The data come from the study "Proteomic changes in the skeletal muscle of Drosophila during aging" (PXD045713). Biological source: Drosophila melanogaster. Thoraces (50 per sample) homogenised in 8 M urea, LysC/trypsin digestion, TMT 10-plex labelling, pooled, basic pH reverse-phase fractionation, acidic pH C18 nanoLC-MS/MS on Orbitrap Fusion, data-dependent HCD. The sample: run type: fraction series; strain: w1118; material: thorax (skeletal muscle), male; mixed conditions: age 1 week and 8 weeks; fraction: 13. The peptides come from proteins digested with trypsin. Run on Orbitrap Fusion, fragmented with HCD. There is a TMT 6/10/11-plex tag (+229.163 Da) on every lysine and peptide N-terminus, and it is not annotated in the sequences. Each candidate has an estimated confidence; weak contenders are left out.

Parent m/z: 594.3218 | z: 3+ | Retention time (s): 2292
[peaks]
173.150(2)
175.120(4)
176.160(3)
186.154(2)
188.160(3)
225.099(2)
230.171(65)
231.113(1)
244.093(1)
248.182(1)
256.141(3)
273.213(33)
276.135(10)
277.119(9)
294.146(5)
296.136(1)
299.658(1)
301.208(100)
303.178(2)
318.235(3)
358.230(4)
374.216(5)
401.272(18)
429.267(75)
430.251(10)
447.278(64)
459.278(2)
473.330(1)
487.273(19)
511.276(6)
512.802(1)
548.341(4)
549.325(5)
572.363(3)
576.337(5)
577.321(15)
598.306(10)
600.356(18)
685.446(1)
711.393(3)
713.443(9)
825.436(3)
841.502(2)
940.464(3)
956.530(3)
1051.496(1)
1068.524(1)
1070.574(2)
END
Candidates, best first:
* QELLQDNLSHAQR (confidence 0.99)
PTMs: only the fixed ones | Calculated monoisotopic mass: 1779.9430 Da | Precursor error: +0.3 ppm | Share of listed intensity explained: 31% | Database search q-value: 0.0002 | Source protein: THO complex subunit 5 (thoc5, Q9W1F4) | Location: 156-168 | Protein's organism: Drosophila melanogaster | Observed mass: 1779.944 Da | Order not shown by the fragments: none
Marked peaks: 175.120 -> y1 | 303.178 -> y2 | 374.216 -> y3 | 511.276 -> y4 | 256.141 -> y4++ | 598.306 -> y5 | 299.658 -> y5++ | 711.393 -> y6 | 825.436 -> y7 | 940.464 -> y8 | 1068.524 -> y9 | 358.230 -> b1 | 487.273 -> b2 | 600.356 -> b3 | 713.443 -> b4 | 841.502 -> b5 | 956.530 -> b6 | 1070.574 -> b7 | 1051.496 -> y9-NH3 | 459.278 -> a2 | 572.363 -> a3 | 685.446 -> a4 | 230.171 -> whole tag